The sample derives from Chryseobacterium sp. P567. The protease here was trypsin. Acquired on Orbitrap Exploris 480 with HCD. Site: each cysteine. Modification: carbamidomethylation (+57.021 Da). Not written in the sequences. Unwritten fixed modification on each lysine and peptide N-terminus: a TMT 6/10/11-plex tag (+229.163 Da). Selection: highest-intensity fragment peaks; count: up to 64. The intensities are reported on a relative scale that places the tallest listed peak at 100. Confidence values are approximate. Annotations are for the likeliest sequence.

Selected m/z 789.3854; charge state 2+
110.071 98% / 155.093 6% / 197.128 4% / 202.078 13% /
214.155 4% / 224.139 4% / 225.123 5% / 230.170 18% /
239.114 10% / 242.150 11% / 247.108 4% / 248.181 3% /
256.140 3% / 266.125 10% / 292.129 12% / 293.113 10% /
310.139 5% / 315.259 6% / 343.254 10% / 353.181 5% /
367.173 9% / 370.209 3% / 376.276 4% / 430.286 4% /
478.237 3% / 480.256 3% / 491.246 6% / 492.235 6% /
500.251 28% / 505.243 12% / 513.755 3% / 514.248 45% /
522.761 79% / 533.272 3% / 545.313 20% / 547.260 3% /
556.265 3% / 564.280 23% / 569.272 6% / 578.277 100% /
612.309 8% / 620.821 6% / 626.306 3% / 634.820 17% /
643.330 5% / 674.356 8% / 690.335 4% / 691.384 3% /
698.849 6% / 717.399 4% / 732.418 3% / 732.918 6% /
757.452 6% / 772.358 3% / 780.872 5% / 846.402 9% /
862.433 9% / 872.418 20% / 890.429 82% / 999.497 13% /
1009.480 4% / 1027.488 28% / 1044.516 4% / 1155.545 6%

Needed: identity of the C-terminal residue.
Tyrosine (Y)

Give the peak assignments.
310.139	y2
343.254	b1
430.286	b2
545.313	b3
674.356	b4
890.429	b6
1027.488	b7
514.248	b7^2
1155.545	b8
578.277	b8^2
634.820	b9^2
698.849	b10^2
292.129	y2-H2O
293.113	y2-NH3
533.272	y4-H2O
772.358	y6-NH3
872.418	b6-H2O
1009.480	b7-H2O
505.243	b7-H2O^2
569.272	b8-H2O^2
626.306	b9-NH3^2
690.335	b10-NH3^2
315.259	a1
862.433	a6
999.497	a7
780.872	p-NH3^2
214.155	internal QL-CO
239.114	internal TH
242.150	internal QL
266.125	internal HQ
367.173	internal THQ
370.209	internal QLQ
480.256	internal THQL
110.071	immonium H
230.170	whole tag

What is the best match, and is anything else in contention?
#1 ISDEDTHQLQY (confident, 99%)

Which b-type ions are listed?
b1, b2, b3, b4, b6, b7, b8, b9 and b10.

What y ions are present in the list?
y2.

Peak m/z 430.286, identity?
The peak at m/z 430.286 is b2: the first 2 residues (IS), charge 1+.

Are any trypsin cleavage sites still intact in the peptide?
Zero.